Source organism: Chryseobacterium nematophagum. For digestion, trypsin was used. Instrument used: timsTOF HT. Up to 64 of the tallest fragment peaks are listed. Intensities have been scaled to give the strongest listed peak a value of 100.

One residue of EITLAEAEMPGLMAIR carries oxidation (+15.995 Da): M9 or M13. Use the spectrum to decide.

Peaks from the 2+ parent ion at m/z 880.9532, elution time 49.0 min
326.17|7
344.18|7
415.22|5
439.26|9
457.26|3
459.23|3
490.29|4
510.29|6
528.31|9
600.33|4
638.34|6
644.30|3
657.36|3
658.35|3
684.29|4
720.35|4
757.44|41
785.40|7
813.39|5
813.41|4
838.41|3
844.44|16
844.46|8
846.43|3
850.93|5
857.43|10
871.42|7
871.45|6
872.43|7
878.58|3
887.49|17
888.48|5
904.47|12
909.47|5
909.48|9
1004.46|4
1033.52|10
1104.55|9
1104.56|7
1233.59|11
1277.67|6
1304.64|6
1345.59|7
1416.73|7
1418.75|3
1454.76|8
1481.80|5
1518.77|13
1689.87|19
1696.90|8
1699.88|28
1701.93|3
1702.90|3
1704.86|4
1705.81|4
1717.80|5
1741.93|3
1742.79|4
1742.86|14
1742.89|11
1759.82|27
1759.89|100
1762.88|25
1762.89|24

The site is M9: EITLAEAEM(+15.99)PGLMAIR. For y4 at 490.29, y7 at 757.44 and b9 at 1004.46, M9 gives a match and placement on M13 gives none.

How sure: 0.99
Annotated peaks:
y4: 490.29
y7: 757.44
y8: 904.47
y9: 1033.52
y10: 1104.56
y11: 1233.59
y12: 1304.64
y14: 1518.77
b3: 344.18
b4: 457.26
b5: 528.31
b8: 857.43
b9: 1004.46
y12-NH3++: 644.30
y14-CH4SO: 1454.76
b3-H2O: 326.17
b4-H2O: 439.26
b5-H2O: 510.29
precursor-NH3++: 872.43
internal TLAE: 415.22